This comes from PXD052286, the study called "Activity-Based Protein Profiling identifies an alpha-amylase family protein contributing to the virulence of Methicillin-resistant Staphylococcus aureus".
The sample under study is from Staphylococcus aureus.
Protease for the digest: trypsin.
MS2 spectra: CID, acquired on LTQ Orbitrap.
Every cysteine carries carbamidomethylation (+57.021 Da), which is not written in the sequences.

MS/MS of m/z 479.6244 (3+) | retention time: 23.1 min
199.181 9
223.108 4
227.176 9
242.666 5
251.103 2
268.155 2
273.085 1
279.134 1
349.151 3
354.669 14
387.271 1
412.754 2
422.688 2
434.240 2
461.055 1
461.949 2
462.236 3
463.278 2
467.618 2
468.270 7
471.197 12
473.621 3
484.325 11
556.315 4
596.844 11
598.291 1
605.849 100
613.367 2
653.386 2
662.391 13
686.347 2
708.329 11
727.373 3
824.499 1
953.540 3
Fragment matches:
mz,ion
605.85,y11^2+
662.39,y12^2+
596.84,y11-H2O^2+
484.33,y4
199.18,a2
227.18,b2
468.27,b9-H2O^2+
242.67,y4^2+
556.32,y10^2+
473.62,prec-H2O^3+
953.54,b9
412.75,b8^2+
653.39,y12-H2O^2+
613.37,y5
387.27,y3
824.50,b8
Top hit: ILVRPSGTEPLVR
Confidence: confident, 99%
Lower-ranked matches: none in contention
Modified residues: none; Chemical formula: C64H113N19O18; Calculated mass: 1435.8511 Da; Precursor error: +0.2 ppm; Bonds covered: 6 of 12; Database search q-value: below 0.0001; From protein: Phosphoglucosamine mutase (glmM, P65704); Position in protein: 409-421; Observed mass: 1435.851 Da; Order not fixed by the main ion series: R4-T8, L11-R13